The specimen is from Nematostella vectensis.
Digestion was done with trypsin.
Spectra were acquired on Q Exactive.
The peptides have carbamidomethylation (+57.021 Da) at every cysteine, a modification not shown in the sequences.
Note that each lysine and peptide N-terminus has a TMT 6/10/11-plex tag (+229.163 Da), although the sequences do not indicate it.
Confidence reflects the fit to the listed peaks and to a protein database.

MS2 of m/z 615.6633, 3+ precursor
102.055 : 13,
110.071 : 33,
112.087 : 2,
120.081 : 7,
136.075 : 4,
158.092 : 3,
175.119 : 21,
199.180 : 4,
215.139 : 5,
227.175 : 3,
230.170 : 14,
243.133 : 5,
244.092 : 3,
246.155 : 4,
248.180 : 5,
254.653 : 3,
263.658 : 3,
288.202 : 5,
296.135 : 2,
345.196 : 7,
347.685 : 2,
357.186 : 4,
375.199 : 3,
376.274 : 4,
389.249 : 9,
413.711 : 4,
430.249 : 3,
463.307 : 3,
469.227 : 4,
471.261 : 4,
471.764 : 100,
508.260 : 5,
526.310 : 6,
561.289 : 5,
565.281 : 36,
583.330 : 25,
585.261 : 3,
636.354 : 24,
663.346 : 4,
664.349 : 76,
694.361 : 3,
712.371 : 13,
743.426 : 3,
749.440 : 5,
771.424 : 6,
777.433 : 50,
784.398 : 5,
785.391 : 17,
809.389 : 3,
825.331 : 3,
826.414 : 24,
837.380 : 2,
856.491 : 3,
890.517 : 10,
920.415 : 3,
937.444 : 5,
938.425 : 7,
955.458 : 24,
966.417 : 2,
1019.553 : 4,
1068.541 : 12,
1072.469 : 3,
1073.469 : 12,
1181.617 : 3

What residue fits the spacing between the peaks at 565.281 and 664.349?
Difference 99.068, in line with valine (V) (residue mass 99.068).

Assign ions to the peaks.
175.119: y1+ +R, 288.202: y2+ +L, 389.249: y3+ +T, 526.310: y4+ +H, 263.658: y4++, 583.330: y5+ +G, 712.371: y6+ +E, 826.414: y7+ +N, 413.711: y7++, 955.458: y8+ +E, 1068.541: y9+ +L, 1181.617: y10+ +L, 345.196: b1+ +D, 508.260: b2+ +Y, 565.281: b3+ +G, 664.349: b4+ +V, 777.433: b5+ +L, 890.517: b6+ +L, 1019.553: b7+ +E, 158.092: y1-NH3+, 254.653: y4-H2O++, 694.361: y6-H2O+, 347.685: y6-H2O++, 809.389: y7-NH3+, 937.444: y8-H2O+, 938.425: y8-NH3+, 469.227: y8-H2O++, 636.354: a4+, 749.440: a5+, 199.180: int. LL-CO, 215.139: int. TL, 227.175: int. LL, 243.133: int. LE, 244.092: int. EN, 296.135: int. GHT, 102.055: imm(E), 110.071: imm(H), 112.087: imm(R-NH3), 136.075: imm(Y), 230.170: tag ion

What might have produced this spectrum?
DYGVLLENEGHTLR
Match confidence: almost certain, 99%
Other contenders: none

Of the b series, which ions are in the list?
b1, b2, b3, b4, b5, b6 and b7.

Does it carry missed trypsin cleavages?
Missed sites: 0.

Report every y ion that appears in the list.
y1, y2, y3, y4, y5, y6, y7, y8, y9 and y10.

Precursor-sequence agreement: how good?
Expected m/z 615.6616; deviation +2.7 ppm.